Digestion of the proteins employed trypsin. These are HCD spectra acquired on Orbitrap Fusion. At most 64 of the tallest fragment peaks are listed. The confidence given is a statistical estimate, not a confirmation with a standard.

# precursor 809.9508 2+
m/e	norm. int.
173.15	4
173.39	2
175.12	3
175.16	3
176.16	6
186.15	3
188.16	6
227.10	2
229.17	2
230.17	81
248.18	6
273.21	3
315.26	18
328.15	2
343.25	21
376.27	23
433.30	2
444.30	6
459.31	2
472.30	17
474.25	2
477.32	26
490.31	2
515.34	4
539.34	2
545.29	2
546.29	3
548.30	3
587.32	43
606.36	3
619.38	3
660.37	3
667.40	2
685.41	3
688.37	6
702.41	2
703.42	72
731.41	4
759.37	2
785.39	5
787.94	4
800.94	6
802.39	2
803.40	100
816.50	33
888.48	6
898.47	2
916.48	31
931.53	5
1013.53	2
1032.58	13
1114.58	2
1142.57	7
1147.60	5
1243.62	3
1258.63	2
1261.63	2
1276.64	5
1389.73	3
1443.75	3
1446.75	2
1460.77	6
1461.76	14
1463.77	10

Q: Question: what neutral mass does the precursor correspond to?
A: The expression (m/z − 1.00728) × 2 evaluates to 1617.887 Da.

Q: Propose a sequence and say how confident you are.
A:
1. (tmt)-LEDTDLPETK(tmt) (0.99)

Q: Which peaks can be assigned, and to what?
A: 803.40 b5+ | 230.17 tag ion | 703.42 y4+ | 587.32 b3+ | 816.50 y5+ | 916.48 b6+ | 477.32 y2+ | 376.27 y1+ | 343.25 b1+ | 315.26 a1+ | 472.30 b2+ | 1032.58 y7+ | 1142.57 b8+ | 888.48 a6+ | 444.30 a2+ | 688.37 b4+ | 800.94 precursor-H2O++ | 1276.64 y9+ | 931.53 y6+ | 785.39 b5-H2O+ | 1147.60 y8+ | 660.37 a4+ | 606.36 y3+ | 685.41 y4-H2O+ | 1243.62 b9+ | 1013.53 b7+ | 1114.58 a8+ | 328.15 int(PET) | 1258.63 y9-H2O+ | 898.47 b6-H2O+ | 459.31 y2-H2O+ | 227.10 int(PE)

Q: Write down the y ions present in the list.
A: y1, y2, y3, y4, y5, y6, y7, y8 and y9.